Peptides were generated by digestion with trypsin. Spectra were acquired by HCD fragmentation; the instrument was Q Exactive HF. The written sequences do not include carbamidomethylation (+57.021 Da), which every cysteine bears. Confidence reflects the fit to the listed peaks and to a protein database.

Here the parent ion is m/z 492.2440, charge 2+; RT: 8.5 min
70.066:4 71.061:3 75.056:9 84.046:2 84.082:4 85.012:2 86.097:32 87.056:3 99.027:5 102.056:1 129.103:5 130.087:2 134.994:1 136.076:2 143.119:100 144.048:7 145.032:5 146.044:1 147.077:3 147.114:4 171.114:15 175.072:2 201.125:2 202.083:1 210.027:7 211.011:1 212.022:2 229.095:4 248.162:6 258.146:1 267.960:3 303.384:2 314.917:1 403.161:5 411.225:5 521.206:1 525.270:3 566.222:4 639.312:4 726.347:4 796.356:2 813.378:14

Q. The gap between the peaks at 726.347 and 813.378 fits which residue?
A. The observed gap, 87.031, agrees with the residue mass of serine (S), 87.032.

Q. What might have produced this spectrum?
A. GISSNNYTK, 99%

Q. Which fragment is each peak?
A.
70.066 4 unknown
71.061 3 unknown
75.056 9 unknown
84.046 2 unknown
84.082 4 imm(K-NH3)
85.012 2 unknown
86.097 32 imm(L/I)
87.056 3 imm(N)
99.027 5 unknown
102.056 1 unknown
129.103 5 y1-H2O
130.087 2 y1-NH3
134.994 1 unknown
136.076 2 imm(Y)
143.119 100 a2
144.048 7 unknown
145.032 5 unknown
146.044 1 unknown
147.077 3 internal SS-CO
147.114 4 y1
171.114 15 b2
175.072 2 internal SS
201.125 2 internal IS
202.083 1 internal SN
210.027 7 unknown
211.011 1 unknown
212.022 2 unknown
229.095 4 internal NN
248.162 6 y2
258.146 1 b3
267.960 3 unknown
303.384 2 unknown
314.917 1 unknown
403.161 5 internal SSNN
411.225 5 y3
521.206 1 unknown
525.270 3 y4
566.222 4 unknown
639.312 4 y5
726.347 4 y6
796.356 2 y7-NH3
813.378 14 y7

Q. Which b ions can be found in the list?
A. b2 and b3.

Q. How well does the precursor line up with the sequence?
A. Calculated m/z 492.2433 implies an error of +1.5 ppm.